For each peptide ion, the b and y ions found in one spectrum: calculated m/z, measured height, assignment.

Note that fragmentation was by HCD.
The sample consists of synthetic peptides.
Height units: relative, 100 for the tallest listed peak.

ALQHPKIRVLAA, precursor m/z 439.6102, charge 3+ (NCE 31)
[
161.092 (7) <y2>
185.128 (21) <b2>
313.187 (3) <b3>
385.766 (1) <y7++>
434.292 (32) <y8++>
450.246 (6) <b4>
472.793 (5) <b8++>
502.822 (37) <y9++>
522.327 (11) <b9++>
529.346 (9) <y5>
566.851 (35) <y10++>
578.869 (21) <b10++>
614.388 (13) <b11++>
623.393 (48) <y11++>
642.430 (12) <y6>
770.525 (7) <y7>
867.577 (100) <y8>
1004.636 (3) <y9>
]

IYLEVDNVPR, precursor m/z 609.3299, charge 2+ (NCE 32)
[
175.119 (3) <y1>
272.172 (22) <y2>
277.155 (69) <b2>
371.240 (5) <y3>
390.239 (8) <b3>
471.256 (1) <y8++>
485.283 (33) <y4>
519.281 (3) <b4>
600.310 (30) <y5>
699.378 (53) <y6>
828.421 (68) <y7>
941.505 (100) <y8>
1104.568 (18) <y9>
]

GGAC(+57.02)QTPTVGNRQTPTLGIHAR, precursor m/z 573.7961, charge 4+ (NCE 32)
[
115.050 (3) <b2>
175.119 (7) <y1>
186.087 (12) <b3>
192.111 (9) <y3++>
246.156 (5) <y2>
248.653 (3) <y4++>
277.164 (5) <y5++>
333.706 (7) <y6++>
346.118 (13) <b4>
383.215 (16) <y3>
432.756 (13) <y8++>
474.177 (2) <b5>
483.280 (2) <y9++>
496.299 (5) <y4>
540.969 (5) <y15+++>
553.320 (44) <y5>
573.320 (100) <y16+++>
575.224 (3) <b6>
607.003 (17) <y17+++>
625.360 (3) <y11++>
649.689 (2) <y18+++>
666.405 (17) <y6>
682.381 (6) <y12++>
710.892 (61) <y13++>
714.836 (2) <b14++>
760.426 (51) <y14++>
767.452 (9) <y7>
810.950 (51) <y15++>
859.476 (87) <y16++>
864.505 (23) <y8>
910.000 (11) <y17++>
955.481 (2) <b19++>
]

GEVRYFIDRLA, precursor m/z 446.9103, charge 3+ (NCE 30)
[
187.071 (12) <b2>
203.139 (2) <y2>
294.179 (2) <y5++>
359.240 (16) <y3>
376.690 (1) <b6++>
442.241 (10) <b4>
474.267 (53) <y4>
527.296 (17) <y8++>
568.796 (2) <b9++>
576.830 (100) <y9++>
587.351 (39) <y5>
605.304 (8) <b5>
641.351 (4) <y10++>
734.420 (5) <y6>
752.373 (16) <b6>
897.483 (5) <y7>
]

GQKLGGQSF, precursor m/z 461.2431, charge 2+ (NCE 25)
[
166.086 (81) <y1>
186.087 (51) <b2>
253.118 (85) <y2>
314.182 (9) <b3>
335.188 (5) <b7++>
378.704 (11) <b8++>
381.177 (3) <y3>
427.266 (22) <b4>
432.732 (4) <y8++>
484.288 (27) <b5>
495.220 (7) <y5>
541.309 (6) <b6>
608.304 (18) <y6>
669.368 (46) <b7>
736.399 (100) <y7>
756.400 (34) <b8>
]

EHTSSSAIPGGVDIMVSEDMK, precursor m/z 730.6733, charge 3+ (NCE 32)
[
147.113 (17) <y1>
267.109 (22) <b2>
278.153 (33) <y2>
368.156 (14) <b3>
393.180 (13) <y3>
420.186 (5) <y7++>
522.223 (9) <y4>
542.221 (8) <b5>
609.255 (48) <y5>
629.253 (11) <b6>
676.328 (4) <b14++>
689.323 (93) <y13++>
700.290 (96) <b7>
708.323 (46) <y6>
813.374 (100) <b8>
839.364 (69) <y7>
952.448 (28) <y8>
1024.469 (6) <b11>
1166.543 (7) <y10>
1223.565 (14) <y11>
1238.565 (11) <b13>
1280.586 (29) <y12>
1377.639 (33) <y13>
]

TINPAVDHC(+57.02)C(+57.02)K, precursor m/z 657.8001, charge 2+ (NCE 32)
[
147.113 (5) <y1>
215.139 (62) <b2>
307.143 (6) <y2>
329.182 (18) <b3>
409.668 (3) <y6++>
445.186 (9) <y7++>
467.174 (14) <y3>
493.713 (66) <y8++>
550.734 (44) <y9++>
604.233 (33) <y4>
719.260 (27) <y5>
818.328 (28) <y6>
889.365 (22) <y7>
986.418 (100) <y8>
1100.461 (37) <y9>
]

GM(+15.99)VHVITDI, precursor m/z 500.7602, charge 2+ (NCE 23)
[
132.102 (48) <y1>
205.064 (3) <b2>
247.129 (47) <y2>
327.176 (3) <b6++>
348.177 (17) <y3>
377.699 (4) <b7++>
435.213 (26) <b8++>
441.191 (5) <b4>
461.261 (2) <y4>
540.260 (16) <b5>
653.344 (47) <b6>
697.388 (1) <y6>
754.392 (41) <b7>
796.456 (3) <y7>
869.419 (100) <b8>
]

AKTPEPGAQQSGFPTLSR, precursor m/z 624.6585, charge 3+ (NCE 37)
[
175.119 (13) <y1>
200.139 (18) <b2>
262.151 (6) <y2>
287.171 (20) <y5++>
301.187 (12) <b3>
375.235 (8) <y3>
376.701 (3) <b8++>
476.283 (16) <y4>
527.282 (8) <b5>
573.336 (100) <y5>
624.335 (5) <b6>
624.820 (1) <y12++>
673.347 (8) <y13++>
681.357 (5) <b7>
720.404 (11) <y6>
752.394 (6) <b8>
777.425 (36) <y7>
864.457 (43) <y8>
880.452 (5) <b9>
992.516 (15) <y9>
1120.575 (2) <y10>
1152.564 (2) <b12>
1248.633 (3) <y12>
1345.686 (2) <y13>
]

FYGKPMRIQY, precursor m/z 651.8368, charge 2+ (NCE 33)
[
182.081 (4) <y1>
311.139 (6) <b2>
368.160 (4) <b3>
404.213 (4) <y6++>
468.260 (3) <y7++>
496.771 (4) <y8++>
497.271 (2) <b8++>
561.300 (2) <b9++>
578.303 (6) <y9++>
579.325 (1) <y4>
710.365 (3) <y5>
807.418 (100) <y6>
880.450 (1) <b7>
935.513 (3) <y7>
992.535 (30) <y8>
993.534 (12) <b8>
1121.592 (1) <b9>
1155.598 (2) <y9>
]

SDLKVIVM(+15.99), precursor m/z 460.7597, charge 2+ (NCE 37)
[
166.053 (100) <y1>
203.066 (17) <b2>
265.122 (26) <y2>
316.150 (9) <b3>
378.206 (4) <y3>
444.245 (10) <b4>
477.274 (2) <y4>
543.314 (40) <b5>
605.369 (7) <y5>
656.398 (15) <b6>
718.453 (4) <y6>
755.466 (2) <b7>
]

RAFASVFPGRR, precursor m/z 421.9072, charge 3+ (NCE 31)
[
175.119 (59) <y1>
243.151 (67) <y4++>
267.145 (3) <b5++>
316.685 (29) <y5++>
366.219 (3) <y6++>
375.214 (4) <b3>
388.242 (7) <y3>
409.735 (5) <y7++>
445.254 (5) <y8++>
446.251 (15) <b4>
485.294 (96) <y4>
518.788 (13) <y9++>
533.283 (67) <b5>
545.301 (11) <b10++>
554.307 (44) <y10++>
632.363 (100) <y5>
779.420 (14) <b7>
]